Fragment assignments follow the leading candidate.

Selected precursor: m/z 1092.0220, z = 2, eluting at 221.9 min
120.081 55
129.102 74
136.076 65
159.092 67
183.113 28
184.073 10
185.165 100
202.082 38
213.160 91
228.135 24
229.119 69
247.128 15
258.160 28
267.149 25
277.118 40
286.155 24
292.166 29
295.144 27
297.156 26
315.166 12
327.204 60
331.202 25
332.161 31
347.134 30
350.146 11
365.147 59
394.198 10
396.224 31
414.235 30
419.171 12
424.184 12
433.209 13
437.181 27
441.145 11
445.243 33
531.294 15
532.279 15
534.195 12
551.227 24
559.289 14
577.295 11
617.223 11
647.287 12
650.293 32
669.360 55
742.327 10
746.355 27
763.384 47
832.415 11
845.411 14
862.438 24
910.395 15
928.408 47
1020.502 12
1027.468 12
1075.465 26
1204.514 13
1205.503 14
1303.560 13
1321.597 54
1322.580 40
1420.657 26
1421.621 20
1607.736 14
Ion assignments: 120.081 (F immonium); 136.076 (Y immonium); 159.092 (W immonium); 184.073 (int(NS-H2O)); 185.165 (a2); 202.082 (int(NS)); 213.160 (b2); 228.135 (int(LN)); 229.119 (y2-H2O); 247.128 (y2); 258.160 (int(WV-CO)); 267.149 (int(FF-CO)); 277.118 (int(FE)); 286.155 (int(WV)); 292.166 (int(YK)); 295.144 (int(FF)); 297.156 (int(LNS-H2O)); 315.166 (int(LNS)); 327.204 (b3); 347.134 (int(NSY-H2O)); 365.147 (int(NSY)); 394.198 (y3); 396.224 (b4-H2O); 414.235 (b4); 419.171 (int(SYW-H2O)); 424.184 (int(FFE)); 437.181 (int(SYW)); 551.227 (int(NSYW)); 559.289 (b5-H2O); 577.295 (b5); 669.360 (y5); 746.355 (b6-NH3); 763.384 (b6); 832.415 (y6); 845.411 (b7-NH3); 862.438 (b7); 1020.502 (y8); 1303.560 (y11-H2O); 1321.597 (y11); 1420.657 (y12)
Proposed peptide: VLNSYWVGEDSTYKFFEV
Estimated probability: 99%
Molecular formula: C104H143N21O31
Theoretical neutral mass: 2182.0259 Da
Share of listed intensity explained: 72%
Cleavages seen: 11 of 17
Source protein: Large ribosomal subunit protein eL15 (RPL15, P61313)
Protein positions: 115-132
Taxon: Homo sapiens
Precursor neutral mass: 2182.029 Da

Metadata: The biological source of the sample is Homo sapiens. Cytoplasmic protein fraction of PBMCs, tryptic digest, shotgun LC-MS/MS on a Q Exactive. Conditions of this sample: material: peripheral blood mononuclear cells; treatment: inflammatory stimulation plus dexamethasone; extract: cytoplasmic proteins. Fragmentation = HCD.